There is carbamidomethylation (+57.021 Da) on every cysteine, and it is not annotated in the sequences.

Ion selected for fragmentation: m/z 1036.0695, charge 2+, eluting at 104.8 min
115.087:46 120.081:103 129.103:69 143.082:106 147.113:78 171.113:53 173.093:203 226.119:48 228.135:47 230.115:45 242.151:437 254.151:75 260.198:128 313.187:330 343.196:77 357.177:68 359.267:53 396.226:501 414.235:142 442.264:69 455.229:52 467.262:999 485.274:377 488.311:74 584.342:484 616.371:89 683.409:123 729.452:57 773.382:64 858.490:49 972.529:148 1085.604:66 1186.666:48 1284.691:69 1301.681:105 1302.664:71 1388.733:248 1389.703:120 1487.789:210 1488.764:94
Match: [Carbamyl]-VVATAVVSDTINEIQEVLK
Probability correct: 0.90
Modifications: carbamylation on the N-terminus
Formula: C90H155N23O32
Calculated mass: 2070.1209 Da
Intensity explained: 88%
Backbone bonds with an ion: 18 of 18
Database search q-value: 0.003
Precursor neutral mass: 2070.124 Da
Order taken from the database: none
Labelled peaks:
115.087 46 a1
120.081 103 none
129.103 69 y1-18
143.082 106 b1
147.113 78 y1
171.113 53 internal VA
173.093 203 internal AT
226.119 48 none
228.135 47 internal IN
230.115 45 none
242.151 437 b2
254.151 75 none
260.198 128 y2
313.187 330 b3
343.196 77 internal VATA
357.177 68 internal INE
359.267 53 y3
396.226 501 b4-18
414.235 142 b4
442.264 69 none
455.229 52 none
467.262 999 b5-18
485.274 377 b5
488.311 74 y4
584.342 484 b6
616.371 89 y5
683.409 123 b7
729.452 57 y6
773.382 64 none
858.490 49 y7
972.529 148 y8
1085.604 66 y9
1186.666 48 y10
1284.691 69 y11-17
1301.681 105 y11
1302.664 71 none
1388.733 248 y12
1389.703 120 none
1487.789 210 y13
1488.764 94 none

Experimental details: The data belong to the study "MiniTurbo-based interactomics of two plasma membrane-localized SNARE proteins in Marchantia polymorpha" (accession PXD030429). Species of origin: Marchantia polymorpha. Streptavidin or Myc-Trap pulldown, on-bead trypsin digestion, stage-tip desalting; nanoLC C18 (EASY-nLC) coupled to Q Exactive (Plus), DDA Top10/Top15 HCD. The proteins underwent trypsin digestion. Fragment spectra were generated by HCD and measured on Q Exactive.